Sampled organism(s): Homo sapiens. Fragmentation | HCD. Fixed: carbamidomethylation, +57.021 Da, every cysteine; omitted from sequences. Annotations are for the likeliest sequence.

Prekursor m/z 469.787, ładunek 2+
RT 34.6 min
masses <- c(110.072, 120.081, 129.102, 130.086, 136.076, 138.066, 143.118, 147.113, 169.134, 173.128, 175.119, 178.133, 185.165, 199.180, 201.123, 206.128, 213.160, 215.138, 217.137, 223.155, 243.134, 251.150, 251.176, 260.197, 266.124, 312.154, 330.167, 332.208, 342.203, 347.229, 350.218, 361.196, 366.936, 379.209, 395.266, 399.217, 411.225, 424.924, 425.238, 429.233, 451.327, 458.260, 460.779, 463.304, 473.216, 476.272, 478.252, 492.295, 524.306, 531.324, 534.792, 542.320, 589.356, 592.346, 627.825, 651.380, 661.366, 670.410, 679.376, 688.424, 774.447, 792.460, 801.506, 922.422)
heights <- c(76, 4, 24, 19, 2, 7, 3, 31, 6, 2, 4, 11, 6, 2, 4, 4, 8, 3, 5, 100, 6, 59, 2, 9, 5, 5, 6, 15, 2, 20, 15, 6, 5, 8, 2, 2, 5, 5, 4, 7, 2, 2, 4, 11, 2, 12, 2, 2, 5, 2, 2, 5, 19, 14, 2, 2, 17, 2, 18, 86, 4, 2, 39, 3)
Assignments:
a2 223.155
y6 688.424
imm. H 110.072
b2 251.150
y7 801.506
y1 147.113
y1-H2O 129.102
y3 347.229
y5 589.356
y1-NH3 130.086
b6 679.376
b6-H2O 661.366
b3-H2O 332.208
b3 350.218
b5 592.346
y4 476.272
b4 463.304
y2 260.197
internal IV 213.160
internal VLES 429.233
internal LE 243.134
internal LES 330.167
internal IV-CO 185.165
internal LES-H2O 312.154
b7-H2O 774.447
internal SL 201.123
precursor-H2O++ 460.779
internal LE-CO 215.138
y4-H2O 458.260
y6-H2O 670.410
internal VLE 342.203
b7 792.460
internal SL-CO 173.128
a6 651.380
Putative peptide: HIVLESLK, 0.99
PTMs: none | Elemental formula: C43H75N11O12 | Monoisotopic mass: 937.5597 Da | Cleavages seen: 7 of 7 | Neutral mass: 937.559 Da | Order taken from the database: none